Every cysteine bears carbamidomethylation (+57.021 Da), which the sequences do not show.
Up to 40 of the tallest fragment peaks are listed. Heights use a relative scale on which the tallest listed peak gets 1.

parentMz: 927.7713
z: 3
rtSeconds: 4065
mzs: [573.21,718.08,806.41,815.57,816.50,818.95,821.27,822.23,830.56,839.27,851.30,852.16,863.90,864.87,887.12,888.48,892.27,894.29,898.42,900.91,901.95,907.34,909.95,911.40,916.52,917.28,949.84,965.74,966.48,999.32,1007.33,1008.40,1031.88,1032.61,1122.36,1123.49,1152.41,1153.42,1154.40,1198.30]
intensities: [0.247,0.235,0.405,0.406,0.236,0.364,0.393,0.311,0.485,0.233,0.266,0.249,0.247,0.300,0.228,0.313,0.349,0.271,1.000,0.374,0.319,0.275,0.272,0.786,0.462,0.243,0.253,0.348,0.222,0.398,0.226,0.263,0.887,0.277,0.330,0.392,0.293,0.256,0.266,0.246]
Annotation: y4 573.21 | y6 +DY 851.30 | y8 +GV 1007.33 | y9 +N(deam) 1122.36 | y14++ 815.57 | y15++ +V 864.87 | y16++ +A 900.91 | b9 911.40 | b12 +AAV 1152.41 | b17++ 830.56 | b19++ +N(deam)G 916.52 | b20++ +V 965.74 | b23++ +DYW 1198.30 | b19-H2O++ 907.34 | b12 13C 1153.42
Leading candidate: CGTALDHGVAAVGYGTEN(deam)GVDYWIVR
Confidence: 80%
Lower-ranked matches: other, 20%
Measured neutral mass: 2780.292 Da

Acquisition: Proteolysis: trypsin. The spectra were recorded with CID fragmentation. Fragment masses are of low resolution, good to about 0.5 m/z.